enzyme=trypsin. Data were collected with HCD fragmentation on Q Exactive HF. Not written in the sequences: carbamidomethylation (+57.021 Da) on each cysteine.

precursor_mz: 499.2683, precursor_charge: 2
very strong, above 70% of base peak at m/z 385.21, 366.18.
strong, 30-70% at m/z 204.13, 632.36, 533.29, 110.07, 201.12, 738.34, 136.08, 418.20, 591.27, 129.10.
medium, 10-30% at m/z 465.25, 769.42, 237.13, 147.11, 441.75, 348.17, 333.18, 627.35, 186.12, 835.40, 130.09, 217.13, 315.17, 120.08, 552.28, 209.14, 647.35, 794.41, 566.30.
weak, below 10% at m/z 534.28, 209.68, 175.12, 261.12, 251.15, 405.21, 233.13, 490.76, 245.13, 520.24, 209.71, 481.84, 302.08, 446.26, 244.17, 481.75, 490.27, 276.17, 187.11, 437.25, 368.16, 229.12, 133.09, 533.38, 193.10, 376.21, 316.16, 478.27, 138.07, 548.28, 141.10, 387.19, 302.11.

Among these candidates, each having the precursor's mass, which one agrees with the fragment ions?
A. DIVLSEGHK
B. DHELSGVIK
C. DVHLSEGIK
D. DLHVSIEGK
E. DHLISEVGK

D. The matched b and y ions number 5 for A, 3 for B, 8 for C, 15 for D and 8 for E.

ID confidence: 0.99
Annotated peaks: 147.11 (y1); 204.13 (y2); 333.18 (y3); 446.26 (y4); 533.29 (y5); 632.36 (y6); 769.42 (y7); 385.21 (y7 2+); 441.75 (y8 2+); 229.12 (b2); 366.18 (b3); 465.25 (b4); 233.13 (b4 2+); 552.28 (b5); 794.41 (b7); 129.10 (y1-H2O); 130.09 (y1-NH3); 186.12 (y2-H2O); 187.11 (y2-NH3); 315.17 (y3-H2O); 376.21 (y7-H2O 2+); 348.17 (b3-H2O); 647.35 (b6-H2O); 201.12 (a2); 437.25 (a4); 490.27 (p-H2O 2+); 490.76 (p-NH3 2+); 209.14 (int. HV-CO); 237.13 (int. HV); 251.15 (int. LH); 387.19 (int. SIEG); 110.07 (Imm-H)
Apparently also in the isolation window: YPFADETR/2 at m/z 499.73, with 175.12 (y1); 261.12 (b2); 276.17 (y2); 405.21 (y3); 520.24 (y4); 591.27 (y5); 738.34 (y6); 835.40 (y7)